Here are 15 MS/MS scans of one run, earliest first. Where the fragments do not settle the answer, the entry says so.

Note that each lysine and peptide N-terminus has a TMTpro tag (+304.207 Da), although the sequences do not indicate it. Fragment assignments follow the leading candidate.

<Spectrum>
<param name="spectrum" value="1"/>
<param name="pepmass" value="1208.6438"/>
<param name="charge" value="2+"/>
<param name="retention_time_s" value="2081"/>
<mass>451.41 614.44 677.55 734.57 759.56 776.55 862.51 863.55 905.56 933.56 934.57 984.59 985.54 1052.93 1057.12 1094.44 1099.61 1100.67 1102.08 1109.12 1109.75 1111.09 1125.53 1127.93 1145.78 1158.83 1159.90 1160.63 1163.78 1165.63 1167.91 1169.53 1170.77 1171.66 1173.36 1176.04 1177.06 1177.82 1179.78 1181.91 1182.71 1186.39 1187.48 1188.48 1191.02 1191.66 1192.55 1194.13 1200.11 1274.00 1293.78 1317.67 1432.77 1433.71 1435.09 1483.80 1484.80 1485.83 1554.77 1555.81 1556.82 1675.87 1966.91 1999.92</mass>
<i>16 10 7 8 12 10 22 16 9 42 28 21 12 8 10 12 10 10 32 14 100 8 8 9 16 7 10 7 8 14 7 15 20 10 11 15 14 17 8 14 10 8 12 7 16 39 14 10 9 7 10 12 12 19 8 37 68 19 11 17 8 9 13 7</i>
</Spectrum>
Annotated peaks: {"451.41": "y1", "614.44": "y2", "734.57": "b4", "862.51": "b5", "905.56": "a6", "933.56": "b6", "934.57": "b6 isotope", "984.59": "y5", "985.54": "y5 isotope", "1099.61": "y6", "1170.77": "y7", "1171.66": "y7 isotope", "1317.67": "b10", "1432.77": "b11", "1483.80": "y10", "1554.77": "y11"}
Sequence: ISTQQAPSEADLEQYK
Probability correct: 99%
Formula: C93[13C]14H172N22[15N]4O36
Matched intensity: 28%
Backbone bonds with an ion: 8 of 15
Measured neutral mass: 2415.273 Da

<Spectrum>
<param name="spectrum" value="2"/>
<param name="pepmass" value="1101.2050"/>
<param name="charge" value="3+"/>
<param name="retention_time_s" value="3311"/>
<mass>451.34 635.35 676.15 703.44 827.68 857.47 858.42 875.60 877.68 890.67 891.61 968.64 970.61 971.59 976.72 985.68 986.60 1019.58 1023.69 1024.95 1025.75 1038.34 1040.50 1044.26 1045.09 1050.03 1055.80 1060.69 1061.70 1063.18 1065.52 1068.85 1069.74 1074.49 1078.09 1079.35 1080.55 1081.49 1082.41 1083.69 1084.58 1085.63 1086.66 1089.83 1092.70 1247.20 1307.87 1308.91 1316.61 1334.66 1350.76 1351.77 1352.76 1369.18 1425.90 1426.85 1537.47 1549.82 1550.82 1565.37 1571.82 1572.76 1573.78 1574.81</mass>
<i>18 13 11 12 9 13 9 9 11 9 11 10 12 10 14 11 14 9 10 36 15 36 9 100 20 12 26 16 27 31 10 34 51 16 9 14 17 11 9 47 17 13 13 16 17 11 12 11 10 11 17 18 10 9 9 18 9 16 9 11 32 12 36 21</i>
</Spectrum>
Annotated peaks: {"451.34": "y1", "703.44": "y3", "827.68": "y12++", "857.47": "b5", "875.60": "y5", "891.61": "y13++", "970.61": "b6", "1316.61": "b9-NH3", "1334.66": "y9-NH3", "1351.77": "y9", "1352.76": "y9 isotope", "1425.90": "b22++"}
Sequence: SSSQYIESFWQSSQSQNFTAHDK at M+1
Probability correct: 60%
Other possibilities: SSSQ[Deamidated]YIESFWQSSQSQNFTAHDK (confidence 10%); SSSQYIESFWQSSQ[Deamidated]SQNFTAHDK (confidence 5%)
Either deamidation, or the instrument picked a heavier isotope.
Measured neutral mass: 3300.593 Da (M+1 peak)

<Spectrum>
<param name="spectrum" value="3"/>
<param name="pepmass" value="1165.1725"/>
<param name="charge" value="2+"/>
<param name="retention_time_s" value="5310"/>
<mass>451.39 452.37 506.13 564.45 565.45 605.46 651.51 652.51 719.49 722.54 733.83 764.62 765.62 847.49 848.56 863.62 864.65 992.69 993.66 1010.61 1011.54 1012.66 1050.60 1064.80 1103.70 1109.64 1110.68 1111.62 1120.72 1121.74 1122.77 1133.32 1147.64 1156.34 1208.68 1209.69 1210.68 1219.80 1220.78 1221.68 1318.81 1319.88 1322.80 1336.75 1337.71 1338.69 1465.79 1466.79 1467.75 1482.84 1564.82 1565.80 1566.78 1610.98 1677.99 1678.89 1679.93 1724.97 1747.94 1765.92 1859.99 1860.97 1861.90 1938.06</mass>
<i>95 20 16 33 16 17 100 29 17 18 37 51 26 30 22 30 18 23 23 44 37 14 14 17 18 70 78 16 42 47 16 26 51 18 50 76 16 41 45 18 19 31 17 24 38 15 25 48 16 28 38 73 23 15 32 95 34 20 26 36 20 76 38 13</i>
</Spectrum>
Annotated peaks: {"451.39": "y1", "452.37": "y1 isotope", "564.45": "y2", "565.45": "y2 isotope", "605.46": "b4", "651.51": "y3", "652.51": "y3 isotope", "719.49": "b5", "764.62": "y4", "765.62": "y4 isotope", "847.49": "b6", "863.62": "y5", "864.65": "y5 isotope", "992.69": "y6", "993.66": "b7-NH3", "1010.61": "b7", "1103.70": "y7-H2O", "1109.64": "b8", "1121.74": "y7", "1122.77": "y7 isotope", "1156.34": "p-H2O++", "1208.68": "b9", "1220.78": "y8", "1221.68": "y8 isotope", "1319.88": "y9", "1337.71": "b10", "1338.69": "b10 isotope", "1466.79": "b11", "1467.75": "b11 isotope", "1482.84": "y10", "1565.80": "b12", "1566.78": "b12 isotope", "1610.98": "y11", "1678.89": "b13", "1679.93": "b13 isotope", "1724.97": "y12", "1747.94": "b14-H2O", "1765.92": "b14", "1938.06": "y15"}
Sequence: SGGVNQYVVQ[Deamidated]EVLSIK
Probability correct: 85%
Other possibilities: SGGVNQ[Deamidated]YVVQEVLSIK (confidence 5%)
Formula: C92[13C]14H175N21[15N]4O32
Matched intensity: 63%
Backbone bonds with an ion: 13 of 15
Measured neutral mass: 2328.330 Da

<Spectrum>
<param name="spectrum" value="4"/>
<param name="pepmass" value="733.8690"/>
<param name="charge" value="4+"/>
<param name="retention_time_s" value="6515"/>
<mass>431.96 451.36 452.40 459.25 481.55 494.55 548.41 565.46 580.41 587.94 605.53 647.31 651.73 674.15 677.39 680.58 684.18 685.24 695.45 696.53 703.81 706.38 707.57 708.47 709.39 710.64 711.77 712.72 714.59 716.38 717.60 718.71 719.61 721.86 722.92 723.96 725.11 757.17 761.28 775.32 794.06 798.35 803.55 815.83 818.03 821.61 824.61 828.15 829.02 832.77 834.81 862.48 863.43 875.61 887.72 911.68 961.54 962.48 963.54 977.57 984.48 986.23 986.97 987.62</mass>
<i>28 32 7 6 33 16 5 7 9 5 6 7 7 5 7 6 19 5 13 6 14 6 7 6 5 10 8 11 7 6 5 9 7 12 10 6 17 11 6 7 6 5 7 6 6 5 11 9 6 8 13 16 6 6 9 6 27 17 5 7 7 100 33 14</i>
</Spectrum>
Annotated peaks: {"431.96": "b5++", "451.36": "y1", "452.40": "y1 isotope", "481.55": "b6++", "494.55": "y5++", "580.41": "y2", "677.39": "y3-H2O", "695.45": "y3", "696.53": "y3 isotope", "710.64": "b10++", "716.38": "b4-NH3", "757.17": "y9++", "824.61": "y4", "862.48": "b5", "863.43": "b5 isotope", "961.54": "b6", "962.48": "b6 isotope", "986.23": "y13++", "987.62": "y5"}
Sequence: EGNQEVPFDVPELWYEDEK at M+1
Probability correct: 95%
Formula: C121[13C]14H197N25[15N]4O43
Matched intensity: 50%
Backbone bonds with an ion: 8 of 18
Measured neutral mass: 2931.447 Da (M+1 peak)

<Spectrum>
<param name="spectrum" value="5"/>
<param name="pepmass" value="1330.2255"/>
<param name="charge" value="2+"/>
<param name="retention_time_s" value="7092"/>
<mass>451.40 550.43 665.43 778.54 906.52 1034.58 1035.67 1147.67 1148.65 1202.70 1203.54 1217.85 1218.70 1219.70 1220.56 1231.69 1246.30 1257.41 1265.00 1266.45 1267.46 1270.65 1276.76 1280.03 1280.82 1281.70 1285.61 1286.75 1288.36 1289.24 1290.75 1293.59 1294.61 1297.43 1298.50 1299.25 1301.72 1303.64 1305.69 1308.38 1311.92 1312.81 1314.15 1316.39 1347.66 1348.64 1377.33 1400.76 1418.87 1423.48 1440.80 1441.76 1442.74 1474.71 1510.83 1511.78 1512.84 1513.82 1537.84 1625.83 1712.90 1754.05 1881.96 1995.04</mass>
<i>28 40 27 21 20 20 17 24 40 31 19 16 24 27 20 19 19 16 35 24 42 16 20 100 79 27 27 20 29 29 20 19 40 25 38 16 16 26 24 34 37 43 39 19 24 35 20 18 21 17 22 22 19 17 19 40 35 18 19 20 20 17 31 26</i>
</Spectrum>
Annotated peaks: {"451.40": "y1", "550.43": "y2", "665.43": "y3", "778.54": "y4 or b4", "906.52": "b5", "1034.58": "b6", "1147.67": "b7", "1148.65": "y7", "1218.70": "b8", "1311.92": "y8", "1347.66": "b9", "1440.80": "y9", "1441.76": "y9 isotope", "1510.83": "b10", "1511.78": "y10", "1512.84": "y10 isotope"}
Sequence: DVMQQQLAEYQELLDVK at M+1
Probability correct: 95%
Formula: C105[13C]14H194N24[15N]4O37S
Matched intensity: 26%
Backbone bonds with an ion: 9 of 16
Measured neutral mass: 2658.436 Da (M+1 peak)

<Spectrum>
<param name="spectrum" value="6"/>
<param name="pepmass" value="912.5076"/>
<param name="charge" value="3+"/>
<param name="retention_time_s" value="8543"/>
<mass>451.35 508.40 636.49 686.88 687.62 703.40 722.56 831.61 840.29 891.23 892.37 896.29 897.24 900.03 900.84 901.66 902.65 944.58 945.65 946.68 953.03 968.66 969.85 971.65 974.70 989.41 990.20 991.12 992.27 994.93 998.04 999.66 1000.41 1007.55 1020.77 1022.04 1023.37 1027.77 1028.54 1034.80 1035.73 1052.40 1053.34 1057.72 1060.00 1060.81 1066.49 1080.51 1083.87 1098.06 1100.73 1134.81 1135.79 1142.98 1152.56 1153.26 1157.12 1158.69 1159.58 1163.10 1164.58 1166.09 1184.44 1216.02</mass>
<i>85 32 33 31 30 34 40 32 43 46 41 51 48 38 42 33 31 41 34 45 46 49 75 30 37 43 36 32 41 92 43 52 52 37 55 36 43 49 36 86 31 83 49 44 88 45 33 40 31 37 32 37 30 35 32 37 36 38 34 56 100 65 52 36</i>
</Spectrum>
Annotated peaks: {"703.40": "y6", "831.61": "y7", "840.29": "b12++", "944.58": "y8", "953.03": "b14++", "1057.72": "y9", "1158.69": "y20++", "1166.09": "b18++", "1216.02": "b19++"}
Sequence: N[Deamidated]M[Oxidation]LLQNPQLAYALLQAQVVMR
Probability correct: 40%
Other possibilities: NM[Oxidation]LLQNPQLAYALLQAQVVMR at M+1 (confidence 20%); NM[Oxidation]LLQN[Deamidated]PQLAYALLQAQVVMR (confidence 20%)
Either deamidation, or the instrument picked a heavier isotope.
Measured neutral mass: 2734.501 Da

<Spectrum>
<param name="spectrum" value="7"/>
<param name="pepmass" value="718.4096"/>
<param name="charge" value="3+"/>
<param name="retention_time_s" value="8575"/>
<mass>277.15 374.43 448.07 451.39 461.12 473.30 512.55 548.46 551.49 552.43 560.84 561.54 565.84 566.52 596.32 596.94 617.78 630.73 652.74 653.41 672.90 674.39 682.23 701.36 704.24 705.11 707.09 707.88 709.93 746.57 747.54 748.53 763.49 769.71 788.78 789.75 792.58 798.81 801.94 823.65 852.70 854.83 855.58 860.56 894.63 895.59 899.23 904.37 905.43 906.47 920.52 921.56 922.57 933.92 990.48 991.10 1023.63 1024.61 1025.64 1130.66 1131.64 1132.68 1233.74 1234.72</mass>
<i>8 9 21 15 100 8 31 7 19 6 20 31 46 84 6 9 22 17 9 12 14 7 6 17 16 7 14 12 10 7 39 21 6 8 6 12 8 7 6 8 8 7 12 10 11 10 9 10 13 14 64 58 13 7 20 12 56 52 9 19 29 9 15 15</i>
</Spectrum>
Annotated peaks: {"461.12": "y7++", "512.55": "b6++", "551.49": "b2", "552.43": "b2 isotope", "560.84": "b7++", "565.84": "y9++", "630.73": "y10++", "704.24": "y11++", "747.54": "b4", "748.53": "b4 isotope", "769.71": "b11-H2O++", "801.94": "y13++", "894.63": "b5", "920.52": "y7", "1023.63": "b6", "1130.66": "y9", "1233.74": "b8"}
Sequence: FVPVFEPLPPQYFIR
Probability correct: 90%
Formula: C102[13C]7H158N20[15N]2O23
Matched intensity: 41%
Backbone bonds with an ion: 6 of 14
Measured neutral mass: 2152.207 Da

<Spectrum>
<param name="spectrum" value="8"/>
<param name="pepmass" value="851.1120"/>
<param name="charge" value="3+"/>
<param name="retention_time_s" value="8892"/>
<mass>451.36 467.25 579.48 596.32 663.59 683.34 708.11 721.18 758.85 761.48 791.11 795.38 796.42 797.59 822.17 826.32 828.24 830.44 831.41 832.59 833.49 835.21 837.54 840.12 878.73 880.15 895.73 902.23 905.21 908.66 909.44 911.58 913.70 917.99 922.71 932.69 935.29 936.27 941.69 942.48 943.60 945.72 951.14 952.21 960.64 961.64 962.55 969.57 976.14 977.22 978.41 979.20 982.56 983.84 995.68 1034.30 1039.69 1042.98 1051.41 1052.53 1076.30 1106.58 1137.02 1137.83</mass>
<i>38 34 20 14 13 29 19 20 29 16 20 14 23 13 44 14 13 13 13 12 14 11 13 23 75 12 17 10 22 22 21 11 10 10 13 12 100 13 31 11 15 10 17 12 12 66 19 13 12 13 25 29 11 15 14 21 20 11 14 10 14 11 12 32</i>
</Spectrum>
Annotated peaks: {"467.25": "y4", "596.32": "y5", "683.34": "y6", "708.11": "b10++", "761.48": "b4", "796.42": "y7", "797.59": "y7 isotope", "822.17": "b12++", "878.73": "b13++", "935.29": "b14++", "943.60": "b6-H2O", "961.64": "b6", "962.55": "b6 isotope"}
Sequence: VEEVSLPEQVDIIISEPMGY
Probability correct: 90%
Formula: C108[13C]7H184N22[15N]2O38S
Matched intensity: 36%
Backbone bonds with an ion: 8 of 19
Measured neutral mass: 2550.314 Da

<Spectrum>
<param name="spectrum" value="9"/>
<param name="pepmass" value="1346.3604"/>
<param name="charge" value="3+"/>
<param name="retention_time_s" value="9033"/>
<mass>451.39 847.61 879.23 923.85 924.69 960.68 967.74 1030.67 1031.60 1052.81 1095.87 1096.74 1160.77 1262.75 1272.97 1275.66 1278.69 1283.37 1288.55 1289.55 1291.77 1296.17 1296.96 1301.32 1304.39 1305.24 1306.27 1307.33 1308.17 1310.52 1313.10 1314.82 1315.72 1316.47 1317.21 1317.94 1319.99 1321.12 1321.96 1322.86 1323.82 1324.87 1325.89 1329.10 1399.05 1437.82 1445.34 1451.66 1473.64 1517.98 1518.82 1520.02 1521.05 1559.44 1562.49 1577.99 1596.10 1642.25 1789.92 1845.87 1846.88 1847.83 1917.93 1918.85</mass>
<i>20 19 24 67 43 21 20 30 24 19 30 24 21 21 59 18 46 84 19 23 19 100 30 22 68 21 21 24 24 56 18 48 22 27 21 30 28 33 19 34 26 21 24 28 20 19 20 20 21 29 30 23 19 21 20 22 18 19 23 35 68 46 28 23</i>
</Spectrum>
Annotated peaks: {"451.39": "y1", "847.61": "b5", "923.85": "y14++ or b15++", "960.68": "b6", "1030.67": "y6", "1052.81": "y17++", "1095.87": "b19++ or y18++", "1160.77": "b8", "1275.66": "b9", "1473.64": "y10-NH3", "1517.98": "b11", "1518.82": "b11 isotope", "1642.25": "b29++", "1789.92": "y13", "1845.87": "b15", "1846.88": "y14", "1847.83": "y14 isotope", "1917.93": "y15", "1918.85": "y15 isotope"}
Sequence: ENVSILAEDLEGSLASSVAGPN[Deamidated]SESMIFETTTK at M+1
Probability correct: 50%
Other possibilities: ENVSILAEDLEGSLASSVAGPNSESMIFETTTK at M+2 (confidence 40%)
Either deamidation, or the instrument picked a heavier isotope.
Measured neutral mass: 4036.059 Da (M+1 peak)

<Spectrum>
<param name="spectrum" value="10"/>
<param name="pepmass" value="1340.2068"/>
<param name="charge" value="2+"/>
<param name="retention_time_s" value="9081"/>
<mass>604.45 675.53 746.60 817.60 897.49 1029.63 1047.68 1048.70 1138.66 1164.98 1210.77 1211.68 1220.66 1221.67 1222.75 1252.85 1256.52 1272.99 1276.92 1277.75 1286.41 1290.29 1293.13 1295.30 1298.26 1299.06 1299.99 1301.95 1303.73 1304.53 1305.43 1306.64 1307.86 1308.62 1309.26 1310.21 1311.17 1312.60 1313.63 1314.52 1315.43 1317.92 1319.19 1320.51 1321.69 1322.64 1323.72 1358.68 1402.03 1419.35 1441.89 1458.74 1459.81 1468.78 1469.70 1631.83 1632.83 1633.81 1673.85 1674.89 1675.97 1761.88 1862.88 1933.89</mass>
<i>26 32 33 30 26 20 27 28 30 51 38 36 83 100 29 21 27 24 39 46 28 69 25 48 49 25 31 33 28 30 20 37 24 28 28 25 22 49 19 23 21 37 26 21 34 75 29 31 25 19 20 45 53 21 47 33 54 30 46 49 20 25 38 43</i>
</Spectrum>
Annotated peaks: {"604.45": "b3", "675.53": "b4", "746.60": "b5", "817.60": "b6", "897.49": "y8", "1029.63": "b8-H2O", "1047.68": "b8", "1210.77": "b9", "1211.68": "b9 isotope", "1220.66": "y11", "1303.73": "y12-H2O", "1321.69": "y12", "1458.74": "b11", "1468.78": "y13", "1631.83": "y14"}
Sequence: SVLAAATEYFTPLLSGQFSESR at M+1
Probability correct: 80%
Other possibilities: SVLAAATEYFTPLLSGQ[Deamidated]FSESR (confidence 10%)
Either deamidation, or the instrument picked a heavier isotope.
Measured neutral mass: 2678.399 Da (M+1 peak)

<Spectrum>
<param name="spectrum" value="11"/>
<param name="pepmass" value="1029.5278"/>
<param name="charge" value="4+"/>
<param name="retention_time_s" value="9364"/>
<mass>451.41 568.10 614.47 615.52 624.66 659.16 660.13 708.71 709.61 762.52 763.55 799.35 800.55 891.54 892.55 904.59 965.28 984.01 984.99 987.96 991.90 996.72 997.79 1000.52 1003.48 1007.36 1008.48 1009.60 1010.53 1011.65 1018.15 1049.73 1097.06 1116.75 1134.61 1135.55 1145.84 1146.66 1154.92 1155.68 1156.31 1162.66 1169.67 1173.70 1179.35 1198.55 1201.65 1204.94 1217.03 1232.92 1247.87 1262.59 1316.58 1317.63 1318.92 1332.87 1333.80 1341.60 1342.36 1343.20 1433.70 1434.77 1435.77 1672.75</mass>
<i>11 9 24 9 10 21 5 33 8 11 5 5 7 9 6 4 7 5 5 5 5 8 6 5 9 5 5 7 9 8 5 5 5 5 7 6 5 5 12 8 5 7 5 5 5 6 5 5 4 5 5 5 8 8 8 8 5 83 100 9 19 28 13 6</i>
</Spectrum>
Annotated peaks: {"451.41": "y1", "568.10": "b7++", "614.47": "y2", "615.52": "y2 isotope", "624.66": "b8++", "762.52": "b4", "763.55": "b4 isotope", "800.55": "y4", "891.54": "b5", "1010.53": "y6", "1011.65": "y6 isotope", "1134.61": "b7", "1135.55": "b7 isotope", "1154.92": "y17++", "1317.63": "b9-NH3", "1332.87": "y20-H2O++", "1341.60": "y20++", "1433.70": "b10", "1434.77": "y22++"}
Sequence: VDGWEQDLSVPEFPEGLEWLN[Deamidated]TEEPISVYK
Probability correct: 60%
Other possibilities: VDGWEQDLSVPEFPEGLEWLNTEEPISVYK at M+1 (confidence 30%)
Either deamidation, or the instrument picked a heavier isotope.
Measured neutral mass: 4114.082 Da

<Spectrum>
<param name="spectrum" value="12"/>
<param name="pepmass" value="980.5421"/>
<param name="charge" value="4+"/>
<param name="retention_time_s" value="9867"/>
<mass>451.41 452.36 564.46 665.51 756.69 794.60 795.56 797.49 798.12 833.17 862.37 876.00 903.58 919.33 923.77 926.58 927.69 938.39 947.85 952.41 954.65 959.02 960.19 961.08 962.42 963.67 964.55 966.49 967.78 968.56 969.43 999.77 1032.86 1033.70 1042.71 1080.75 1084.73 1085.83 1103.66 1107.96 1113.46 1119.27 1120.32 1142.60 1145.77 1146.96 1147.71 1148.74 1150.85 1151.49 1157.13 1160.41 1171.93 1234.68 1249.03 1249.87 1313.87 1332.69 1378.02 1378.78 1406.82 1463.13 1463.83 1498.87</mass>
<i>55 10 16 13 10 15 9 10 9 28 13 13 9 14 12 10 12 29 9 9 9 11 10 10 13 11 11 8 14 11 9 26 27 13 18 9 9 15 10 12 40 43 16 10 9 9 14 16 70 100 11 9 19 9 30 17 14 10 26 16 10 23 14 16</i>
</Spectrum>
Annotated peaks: {"451.41": "y1", "564.46": "y2", "665.51": "y3", "794.60": "y4", "795.56": "y4 isotope", "923.77": "y5", "1147.71": "y8-NH3", "1150.85": "y25-H2O+++", "1313.87": "b17++", "1332.69": "b9", "1406.82": "b19++", "1498.87": "b21++"}
Sequence: FVPDLEDIVN[Deamidated]FEELVKEEGLAEETLK
Probability correct: 75%
Other possibilities: FVPDLEDIVNFEELVKEEGLAEETLK at M+1 (confidence 15%)
Either deamidation, or the instrument picked a heavier isotope.
Measured neutral mass: 3918.139 Da

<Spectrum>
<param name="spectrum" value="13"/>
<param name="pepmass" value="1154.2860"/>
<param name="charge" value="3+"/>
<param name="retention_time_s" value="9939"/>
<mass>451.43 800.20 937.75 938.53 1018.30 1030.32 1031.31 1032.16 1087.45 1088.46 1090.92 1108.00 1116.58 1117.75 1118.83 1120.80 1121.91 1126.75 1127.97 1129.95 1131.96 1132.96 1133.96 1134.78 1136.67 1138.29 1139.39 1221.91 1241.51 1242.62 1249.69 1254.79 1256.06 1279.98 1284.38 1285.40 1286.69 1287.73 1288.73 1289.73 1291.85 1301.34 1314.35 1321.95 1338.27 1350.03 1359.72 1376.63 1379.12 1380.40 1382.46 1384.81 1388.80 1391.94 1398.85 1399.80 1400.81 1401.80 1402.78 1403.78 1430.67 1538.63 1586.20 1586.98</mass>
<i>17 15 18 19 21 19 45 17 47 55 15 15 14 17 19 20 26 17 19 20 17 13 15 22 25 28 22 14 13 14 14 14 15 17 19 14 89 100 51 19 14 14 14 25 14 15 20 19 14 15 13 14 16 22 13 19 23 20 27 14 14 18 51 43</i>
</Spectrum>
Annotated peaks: {"937.75": "b15++", "1087.45": "b17++", "1117.75": "b8", "1126.75": "b18-H2O++", "1286.69": "y11", "1384.81": "b11-NH3", "1398.85": "y24-H2O++", "1399.80": "y12"}
Sequence: LAVGELTENGLTLEEWLPSTWITDTIPR at M+2
Probability correct: 45%
Other possibilities: LAVGELTEN[Deamidated]GLTLEEWLPSTWITDTIPR at M+1 (confidence 15%)
Either deamidation, or the instrument picked a heavier isotope.
Measured neutral mass: 3459.836 Da (M+2 peak)

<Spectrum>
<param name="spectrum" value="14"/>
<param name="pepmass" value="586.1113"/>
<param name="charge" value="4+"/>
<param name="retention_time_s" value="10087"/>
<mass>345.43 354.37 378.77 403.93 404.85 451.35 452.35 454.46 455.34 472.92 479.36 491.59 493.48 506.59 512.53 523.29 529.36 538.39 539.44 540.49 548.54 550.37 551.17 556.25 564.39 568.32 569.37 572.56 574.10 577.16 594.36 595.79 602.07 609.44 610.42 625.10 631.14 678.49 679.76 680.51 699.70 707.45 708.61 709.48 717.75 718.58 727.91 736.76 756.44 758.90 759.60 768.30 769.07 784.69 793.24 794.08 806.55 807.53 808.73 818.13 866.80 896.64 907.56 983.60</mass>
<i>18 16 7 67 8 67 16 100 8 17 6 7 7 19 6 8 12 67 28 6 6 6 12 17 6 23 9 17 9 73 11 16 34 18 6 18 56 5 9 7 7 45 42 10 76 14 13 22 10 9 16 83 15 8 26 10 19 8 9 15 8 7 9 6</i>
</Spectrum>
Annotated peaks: {"378.77": "y4++", "403.93": "b5++", "451.35": "y1", "452.35": "y1 isotope", "454.46": "b6++", "538.39": "y2", "539.44": "y2 isotope", "548.54": "y7++", "550.37": "b8-H2O++", "594.36": "b3", "609.44": "y3", "610.42": "y3 isotope", "707.45": "b4", "717.75": "y10++", "736.76": "b11++", "756.44": "y4", "768.30": "y11++", "793.24": "b12++", "806.55": "b5", "807.53": "b5 isotope", "866.80": "b13++", "907.56": "b6"}
Sequence: GMTLVTPLQLLLFASK at M+1
Probability correct: 95%
Formula: C97[13C]14H188N20[15N]4O27S
Matched intensity: 53%
Backbone bonds with an ion: 10 of 15
Measured neutral mass: 2340.416 Da (M+1 peak)

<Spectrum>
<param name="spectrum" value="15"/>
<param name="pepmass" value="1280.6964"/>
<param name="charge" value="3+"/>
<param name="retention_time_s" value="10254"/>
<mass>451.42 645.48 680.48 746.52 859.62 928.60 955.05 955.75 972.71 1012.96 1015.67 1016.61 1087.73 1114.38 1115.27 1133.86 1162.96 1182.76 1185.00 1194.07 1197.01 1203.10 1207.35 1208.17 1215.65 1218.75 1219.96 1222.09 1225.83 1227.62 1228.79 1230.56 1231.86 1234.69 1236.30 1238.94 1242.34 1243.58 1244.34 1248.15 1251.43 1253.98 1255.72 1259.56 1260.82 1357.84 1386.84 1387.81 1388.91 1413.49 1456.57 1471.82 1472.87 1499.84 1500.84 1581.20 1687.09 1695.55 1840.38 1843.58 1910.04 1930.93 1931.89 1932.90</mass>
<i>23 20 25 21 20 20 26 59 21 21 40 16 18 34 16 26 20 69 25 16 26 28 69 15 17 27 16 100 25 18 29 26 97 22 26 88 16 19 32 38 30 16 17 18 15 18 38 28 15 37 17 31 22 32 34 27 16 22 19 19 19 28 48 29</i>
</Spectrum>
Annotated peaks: {"451.42": "y1", "645.48": "y3", "680.48": "b3", "746.52": "y4", "859.62": "y5", "928.60": "b5", "955.75": "y14++", "972.71": "y6", "1012.96": "y15++", "1015.67": "b6", "1016.61": "b6 isotope", "1087.73": "y7", "1114.38": "b17++", "1185.00": "y18++", "1218.75": "b19-H2O++", "1225.83": "b8", "1227.62": "b19++", "1255.72": "y8-H2O", "1386.84": "y9", "1387.81": "y9 isotope", "1413.49": "y22++", "1471.82": "b10", "1472.87": "b10 isotope", "1499.84": "y10", "1500.84": "y10 isotope", "1581.20": "y25++", "1687.09": "y27++", "1695.55": "b27++", "1910.04": "y14", "1930.93": "b14"}
Sequence: YLVTFSPLMDTQDDPQ[Deamidated]AIIIWDILTGHK
Probability correct: 70%
Other possibilities: YLVTFSPLMDTQDDPQAIIIWDILTGHK at M+1 (confidence 10%); YLVTFSPLMDTQ[Deamidated]DDPQAIIIWDILTGHK (confidence 10%)
Either deamidation, or the instrument picked a heavier isotope.
Measured neutral mass: 3839.067 Da

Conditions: Origin (species): Homo sapiens. The sample: strain: HEK293T; material: cultured cells; extract: AHA-labelled newly synthesized proteins, streptavidin enrichment. Proteolytic enzyme: trypsin. Fragmentation by CID; spectra measured on Orbitrap Fusion Lumos. The fragment scans are low resolution (about ±0.5 m/z).